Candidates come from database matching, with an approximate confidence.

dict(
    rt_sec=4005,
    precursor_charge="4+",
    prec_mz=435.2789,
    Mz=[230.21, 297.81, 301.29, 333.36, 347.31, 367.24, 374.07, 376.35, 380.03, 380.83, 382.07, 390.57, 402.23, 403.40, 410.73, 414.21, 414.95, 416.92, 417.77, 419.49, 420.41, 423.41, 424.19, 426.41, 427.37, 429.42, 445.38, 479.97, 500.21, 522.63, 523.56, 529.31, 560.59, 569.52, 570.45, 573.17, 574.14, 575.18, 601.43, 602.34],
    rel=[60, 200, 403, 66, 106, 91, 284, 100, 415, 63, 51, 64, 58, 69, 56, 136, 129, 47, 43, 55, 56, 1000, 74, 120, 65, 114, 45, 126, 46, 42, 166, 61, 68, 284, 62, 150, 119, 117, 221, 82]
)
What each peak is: b3++ = 297.81; y3++ = 301.29; b4++ = 347.31; b1+ = 367.24; y1+ = 376.35; b6+++ = 380.03; y4++ = 479.97; y5++ = 523.56; b6++ = 569.52; y6++ = 573.17; y3+ = 601.43; y3+ 13C = 602.34
Ranking:
* (tmt)-HLNVSK(tmt)PQK(tmt) (0.99)
Chemical formula: C70[13C]12H139N18[15N]3O19 | Calculated mass: 1737.0870 Da | Precursor mass error: -0.3 ppm | Explained intensity: 42% | Backbone bonds with an ion: 6 of 8 | Precursor neutral mass: 1737.086 Da | Residues whose order the peaks leave open: L2-N3, P7-Q8

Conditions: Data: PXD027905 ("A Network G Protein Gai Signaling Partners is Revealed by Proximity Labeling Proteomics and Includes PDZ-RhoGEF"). Species of origin: Homo sapiens. Enzymatic digestion was performed using trypsin. Precursors were fragmented using CID; instrument: Orbitrap Fusion. The fragment scans are low resolution (about ±0.5 m/z).